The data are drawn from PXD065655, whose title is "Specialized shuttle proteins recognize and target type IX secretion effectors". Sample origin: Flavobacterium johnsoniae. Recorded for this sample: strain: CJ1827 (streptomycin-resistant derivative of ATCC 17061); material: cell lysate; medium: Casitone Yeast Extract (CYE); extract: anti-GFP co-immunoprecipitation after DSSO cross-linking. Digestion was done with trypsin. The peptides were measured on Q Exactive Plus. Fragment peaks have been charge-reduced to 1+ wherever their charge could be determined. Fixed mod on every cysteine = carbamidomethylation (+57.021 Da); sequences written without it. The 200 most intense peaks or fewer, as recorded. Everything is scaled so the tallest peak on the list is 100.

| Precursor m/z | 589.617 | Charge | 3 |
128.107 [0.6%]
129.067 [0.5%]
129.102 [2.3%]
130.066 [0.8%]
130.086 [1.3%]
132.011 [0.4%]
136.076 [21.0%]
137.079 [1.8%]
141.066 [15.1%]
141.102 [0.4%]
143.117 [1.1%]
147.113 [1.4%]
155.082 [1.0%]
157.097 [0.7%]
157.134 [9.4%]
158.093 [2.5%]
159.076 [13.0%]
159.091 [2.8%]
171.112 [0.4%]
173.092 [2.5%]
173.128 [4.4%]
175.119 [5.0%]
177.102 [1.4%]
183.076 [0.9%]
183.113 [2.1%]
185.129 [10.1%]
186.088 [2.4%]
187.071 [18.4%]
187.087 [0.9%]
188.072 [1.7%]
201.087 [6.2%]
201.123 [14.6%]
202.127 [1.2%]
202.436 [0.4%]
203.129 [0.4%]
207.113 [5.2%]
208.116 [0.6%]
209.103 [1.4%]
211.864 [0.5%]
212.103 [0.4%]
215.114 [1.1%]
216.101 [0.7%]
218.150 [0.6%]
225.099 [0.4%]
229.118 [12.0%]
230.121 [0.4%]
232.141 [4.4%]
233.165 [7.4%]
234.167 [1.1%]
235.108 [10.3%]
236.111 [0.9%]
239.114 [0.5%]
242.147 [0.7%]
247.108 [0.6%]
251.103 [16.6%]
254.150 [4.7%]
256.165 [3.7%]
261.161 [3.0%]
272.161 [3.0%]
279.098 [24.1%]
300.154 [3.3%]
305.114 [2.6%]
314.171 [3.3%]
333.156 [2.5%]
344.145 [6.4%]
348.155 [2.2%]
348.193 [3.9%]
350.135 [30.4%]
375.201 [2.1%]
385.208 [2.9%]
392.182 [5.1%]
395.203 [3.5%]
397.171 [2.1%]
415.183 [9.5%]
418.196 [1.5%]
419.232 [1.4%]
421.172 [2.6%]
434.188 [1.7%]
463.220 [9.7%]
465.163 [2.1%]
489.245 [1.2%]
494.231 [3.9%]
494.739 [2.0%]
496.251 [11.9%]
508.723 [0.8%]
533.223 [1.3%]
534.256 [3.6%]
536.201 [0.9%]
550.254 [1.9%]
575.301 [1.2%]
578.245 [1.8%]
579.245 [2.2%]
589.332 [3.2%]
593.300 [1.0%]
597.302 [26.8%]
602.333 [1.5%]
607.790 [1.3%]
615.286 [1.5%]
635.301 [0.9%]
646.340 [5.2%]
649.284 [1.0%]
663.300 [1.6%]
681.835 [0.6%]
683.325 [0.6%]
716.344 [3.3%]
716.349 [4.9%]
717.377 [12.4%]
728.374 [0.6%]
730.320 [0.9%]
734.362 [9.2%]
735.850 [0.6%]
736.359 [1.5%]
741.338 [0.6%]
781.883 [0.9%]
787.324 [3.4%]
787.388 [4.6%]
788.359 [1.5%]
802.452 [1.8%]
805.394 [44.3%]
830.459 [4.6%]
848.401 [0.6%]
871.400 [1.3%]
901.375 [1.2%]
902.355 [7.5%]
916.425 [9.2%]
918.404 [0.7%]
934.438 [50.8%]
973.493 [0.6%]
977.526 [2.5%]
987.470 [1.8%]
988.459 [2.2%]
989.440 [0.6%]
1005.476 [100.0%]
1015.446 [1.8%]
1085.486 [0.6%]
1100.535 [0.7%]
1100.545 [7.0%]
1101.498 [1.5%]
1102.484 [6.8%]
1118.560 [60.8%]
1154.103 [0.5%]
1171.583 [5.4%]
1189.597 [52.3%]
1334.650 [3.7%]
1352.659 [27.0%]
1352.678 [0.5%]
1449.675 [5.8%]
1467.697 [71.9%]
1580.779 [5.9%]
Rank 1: ADIDYALAEAHTTYGR
Match probability: 0.99
Modifications: none | Elemental formula: C77H115N21O27 | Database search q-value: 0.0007 | Protein match: Small ribosomal subunit protein uS3 (rpsC, A5FMZ4) | Protein positions: 179-194 | Species: Flavobacterium johnsoniae
Assigned peaks:
136.076: imm Y
137.079: imm Y iso1
157.134: internal AL-CO
158.093: y1-NH3
159.076: a2
173.092: internal AE-CO
175.119: y1
183.076: internal AE-H2O
185.129: internal AL
187.071: b2
188.072: b2 iso1
201.087: internal AE
201.123: internal DI-CO
202.127: internal DI-CO iso1
203.129: internal DI-CO iso2
207.113: internal YA-CO
208.116: internal YA-CO iso1
209.103: internal AH
215.114: y2-NH3
229.118: internal DI
230.121: internal DI iso1
232.141: y2
235.108: internal YA
236.111: internal YA iso1
239.114: internal HT
251.103: internal DY-CO
256.165: internal ALA
272.161: a3
279.098: internal DY
300.154: b3
314.171: internal LAE
344.145: internal DID
348.193: internal YAL
350.135: internal DYA
385.208: internal ALAE
392.182: internal IDY
395.203: y3
397.171: b4-H2O
415.183: b4
419.232: internal YALA
463.220: internal IDYA
494.231: y9-H2O++
496.251: y4
550.254: a5
578.245: b5
597.302: y5
649.284: b6
716.349: y6-H2O
734.362: y6
781.883: y14-H2O++
787.388: y7-H2O
805.394: y7
848.401: y15++
916.425: y8-H2O
934.438: y8
987.470: y9-H2O
1005.476: y9
1100.545: y10-H2O
1118.560: y10
1171.583: y11-H2O
1189.597: y11
1334.650: y12-H2O
1352.659: y12
1449.675: y13-H2O
1467.697: y13
1580.779: y14